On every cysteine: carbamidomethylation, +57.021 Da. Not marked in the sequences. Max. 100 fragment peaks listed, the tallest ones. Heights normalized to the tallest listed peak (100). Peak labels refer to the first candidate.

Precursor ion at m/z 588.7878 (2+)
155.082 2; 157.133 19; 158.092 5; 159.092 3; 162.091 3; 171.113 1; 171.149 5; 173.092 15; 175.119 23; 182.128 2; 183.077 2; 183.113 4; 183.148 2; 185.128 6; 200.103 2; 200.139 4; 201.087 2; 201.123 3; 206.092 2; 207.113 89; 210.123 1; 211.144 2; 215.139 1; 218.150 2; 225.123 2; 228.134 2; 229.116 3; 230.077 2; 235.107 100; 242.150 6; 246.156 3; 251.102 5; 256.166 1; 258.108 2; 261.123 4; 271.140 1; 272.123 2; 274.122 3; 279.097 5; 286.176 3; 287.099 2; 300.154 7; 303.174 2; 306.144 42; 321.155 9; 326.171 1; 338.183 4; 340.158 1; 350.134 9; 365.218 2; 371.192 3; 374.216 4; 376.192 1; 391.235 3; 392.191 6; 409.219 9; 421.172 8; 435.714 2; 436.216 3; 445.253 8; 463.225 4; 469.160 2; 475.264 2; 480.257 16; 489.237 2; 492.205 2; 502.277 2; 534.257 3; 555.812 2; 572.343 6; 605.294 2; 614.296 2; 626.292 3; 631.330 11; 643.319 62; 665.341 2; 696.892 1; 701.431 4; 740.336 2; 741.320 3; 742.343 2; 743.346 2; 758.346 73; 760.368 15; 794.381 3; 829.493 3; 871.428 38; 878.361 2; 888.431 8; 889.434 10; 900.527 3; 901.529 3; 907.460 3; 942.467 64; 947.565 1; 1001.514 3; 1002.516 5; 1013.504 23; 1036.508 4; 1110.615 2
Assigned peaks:
internal-AI-CO: 157.13
y(1)-NH3: 158.09
y(1): 175.12
internal-AI: 185.13
internal-ID-CO: 201.12
a(2): 207.11
internal-ID: 229.12
b(2): 235.11
internal-DY-CO: 251.10
internal-AAI: 256.17
internal-DY: 279.10
internal-AID: 300.15
b(3): 306.14
y(2)-NH3: 321.16
y(2): 338.18
internal-DYA: 350.13
internal-AAID: 371.19
y(3)-NH3: 392.19
y(3): 409.22
internal-DYAA: 421.17
y(7)²⁺: 436.22
y(4)-NH3: 463.23
y(4): 480.26
b(5): 534.26
y(5)-NH3: 626.29
y(5): 643.32
y(6)-H2O: 740.34
y(6)-NH3: 741.32
y(6): 758.35
y(7): 871.43
y(8): 942.47
y(9): 1013.50
Candidate sequences:
  YAAIDYAAYR	very strong, 99%
Molecular formula: C55H77N13O16; Error: -0.1 ppm; Share of listed intensity explained: 75%; Backbone bonds with an ion: 9 of 9; Protein: Parvulin-like PPIase (SPO2456, Q5LQN2)
Probable second peptide in the scan: AAEADNGVEIEYHAFK, charge 3, m/z 588.61; its peaks: b(3) 272.12, y(3) 365.22, y(4) 502.28, y(5) 665.34, y(6) 794.38, y(7) 907.46, y(8) 1036.51

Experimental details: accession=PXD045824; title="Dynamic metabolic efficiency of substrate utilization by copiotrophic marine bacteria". Organisms in this study: Alteromonas macleodii and Ruegeria pomeroyi DSS-3. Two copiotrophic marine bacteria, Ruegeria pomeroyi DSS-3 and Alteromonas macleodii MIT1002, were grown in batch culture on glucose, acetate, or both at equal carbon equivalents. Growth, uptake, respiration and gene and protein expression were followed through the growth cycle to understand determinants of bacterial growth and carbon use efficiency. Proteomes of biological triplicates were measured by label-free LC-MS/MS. Sample conditions: strain: DSS-3; material: cells; medium: glucose + acetate. enzyme=trypsin. MS/MS acquired on Orbitrap Fusion.